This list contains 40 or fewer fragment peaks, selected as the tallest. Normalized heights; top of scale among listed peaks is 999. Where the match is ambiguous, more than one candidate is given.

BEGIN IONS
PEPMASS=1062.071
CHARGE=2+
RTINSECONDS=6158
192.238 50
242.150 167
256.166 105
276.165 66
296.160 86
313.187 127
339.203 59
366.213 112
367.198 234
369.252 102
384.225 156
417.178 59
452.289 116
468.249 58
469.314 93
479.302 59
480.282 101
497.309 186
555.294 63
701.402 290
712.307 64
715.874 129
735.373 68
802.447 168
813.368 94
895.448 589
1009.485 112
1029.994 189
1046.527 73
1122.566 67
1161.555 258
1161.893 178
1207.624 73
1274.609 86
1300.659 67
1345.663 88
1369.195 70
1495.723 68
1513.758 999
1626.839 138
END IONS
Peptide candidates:
1) QLAALLPAAIDEDTPVINMK	confident
Modifications: none; Theoretical neutral mass: 2122.1344 Da; Explained intensity: 62%; Bond coverage: 10 of 19; Taxon: Toxoplasma gondii; Residues whose order the peaks leave open: Q1-L2, P7-A8, A9-I10, E12-D13, P15-K20
Fragment matches:
mz,ion
242.15,b2
256.17,int. LAA
296.16,b3-17
313.19,b3
366.21,b4-18
367.20,b4-17
369.25,int. LAAL
384.23,b4
468.25,int. PAAID
469.31,a5
479.30,b5-18
480.28,b5-17
497.31,b5
555.29,int. PVINM
701.40,y6
802.45,y7
1046.53,y9
1161.56,y10
1345.66,y12
1513.76,y14
1626.84,y15

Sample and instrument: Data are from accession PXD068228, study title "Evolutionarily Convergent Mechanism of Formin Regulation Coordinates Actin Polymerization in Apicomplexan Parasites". This one is from Toxoplasma gondii ME49. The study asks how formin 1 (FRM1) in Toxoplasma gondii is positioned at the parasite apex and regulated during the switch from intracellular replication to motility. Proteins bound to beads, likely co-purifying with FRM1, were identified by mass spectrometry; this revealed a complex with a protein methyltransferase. Digestion of the proteins employed trypsin. The peptides were measured on Orbitrap Eclipse.